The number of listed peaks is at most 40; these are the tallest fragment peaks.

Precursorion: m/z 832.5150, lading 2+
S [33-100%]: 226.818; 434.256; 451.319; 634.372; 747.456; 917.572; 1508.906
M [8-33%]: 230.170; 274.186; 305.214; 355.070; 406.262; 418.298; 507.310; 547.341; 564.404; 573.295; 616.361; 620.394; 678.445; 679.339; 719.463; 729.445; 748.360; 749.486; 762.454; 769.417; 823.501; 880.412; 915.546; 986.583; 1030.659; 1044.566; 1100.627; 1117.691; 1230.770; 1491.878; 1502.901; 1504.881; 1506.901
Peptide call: (+304.21)-ELSLPAANLK(+304.21)
How sure: 99%
Elemental formula: C63[13C]14H132N14[15N]4O21 | Calculated monoisotopic mass: 1663.0166 Da | Matched intensity: 58% | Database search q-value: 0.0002
Peak annotations: 305.214 [whole tag]; 406.262 [a1+]; 434.256 [b1+]; 451.319 [y1+]; 547.341 [b2+]; 564.404 [y2+]; 616.361 [b3-H2O+]; 634.372 [b3+]; 678.445 [y3+]; 719.463 [a4+]; 729.445 [b4-H2O+]; 747.456 [b4+]; 749.486 [y4+]; 915.546 [b6+]; 917.572 [y6+]; 986.583 [b7+]; 1030.659 [y7+]; 1100.627 [b8+]; 1117.691 [y8+]; 1230.770 [y9+]

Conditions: The proteins were cleaved with trypsin. Measured on Orbitrap Fusion Lumos.